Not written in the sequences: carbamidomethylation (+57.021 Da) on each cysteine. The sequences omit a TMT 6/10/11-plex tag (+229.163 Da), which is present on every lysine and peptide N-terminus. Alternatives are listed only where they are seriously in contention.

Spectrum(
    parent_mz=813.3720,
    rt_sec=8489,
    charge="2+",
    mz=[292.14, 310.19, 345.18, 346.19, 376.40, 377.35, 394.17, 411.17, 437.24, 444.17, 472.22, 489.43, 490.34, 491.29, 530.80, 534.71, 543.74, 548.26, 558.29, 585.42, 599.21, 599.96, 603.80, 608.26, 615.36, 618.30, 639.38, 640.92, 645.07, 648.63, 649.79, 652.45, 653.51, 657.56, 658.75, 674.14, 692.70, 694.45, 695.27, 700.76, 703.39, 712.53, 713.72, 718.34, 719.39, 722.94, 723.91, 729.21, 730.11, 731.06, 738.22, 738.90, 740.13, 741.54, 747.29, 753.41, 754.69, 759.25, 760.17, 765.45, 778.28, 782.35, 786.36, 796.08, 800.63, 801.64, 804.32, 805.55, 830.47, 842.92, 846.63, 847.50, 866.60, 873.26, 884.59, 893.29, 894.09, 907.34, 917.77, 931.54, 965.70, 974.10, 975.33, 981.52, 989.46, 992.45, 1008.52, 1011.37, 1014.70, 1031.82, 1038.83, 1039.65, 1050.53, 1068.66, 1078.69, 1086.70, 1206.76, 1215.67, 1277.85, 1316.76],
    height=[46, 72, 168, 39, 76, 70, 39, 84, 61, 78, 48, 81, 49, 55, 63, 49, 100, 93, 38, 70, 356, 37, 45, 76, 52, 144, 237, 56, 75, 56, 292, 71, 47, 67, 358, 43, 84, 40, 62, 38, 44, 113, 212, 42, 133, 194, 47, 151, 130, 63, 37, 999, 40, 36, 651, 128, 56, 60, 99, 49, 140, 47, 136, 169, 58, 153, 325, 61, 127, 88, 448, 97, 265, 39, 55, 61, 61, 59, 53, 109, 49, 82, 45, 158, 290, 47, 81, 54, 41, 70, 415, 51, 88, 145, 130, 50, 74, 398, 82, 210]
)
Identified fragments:
ion	m/z
y2	310.19
y3	411.17
y4	558.29
y6	760.17
y7	907.34
y8	1008.52
b1	345.18
b3	618.30
b4	719.39
b5	866.60
b6	981.52
b7	1068.66
b8	1215.67
b9	1316.76
y2-H2O	292.14
y3-NH3	394.17
b7-H2O	1050.53
precursor-H2O++	804.32
Assignment: DCITFDSFTQY (confident)
Elemental formula: C70[13C]4H105N14[15N]O24S
Monoisotopic mass: 1624.7282 Da
Taxon: Paratrimastix pyriformis
Observed mass: 1624.729 Da
Cleavage: one end was not made by the enzyme
Residues whose order the peaks leave open: C2-I3, Q10-Y11

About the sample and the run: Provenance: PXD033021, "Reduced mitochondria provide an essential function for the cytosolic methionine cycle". Sample: Paratrimastix pyriformis. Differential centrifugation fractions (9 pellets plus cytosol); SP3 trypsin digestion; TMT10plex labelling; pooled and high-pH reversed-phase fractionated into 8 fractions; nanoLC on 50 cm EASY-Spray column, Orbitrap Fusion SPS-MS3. The sample: material: cells; tmt channels: differential centrifugation subcellular fractions (LOPIT). Cleaved with trypsin. Fragment spectra were generated by CID and measured on Orbitrap Fusion. Fragments were measured at unit resolution, so match them within 0.5 m/z.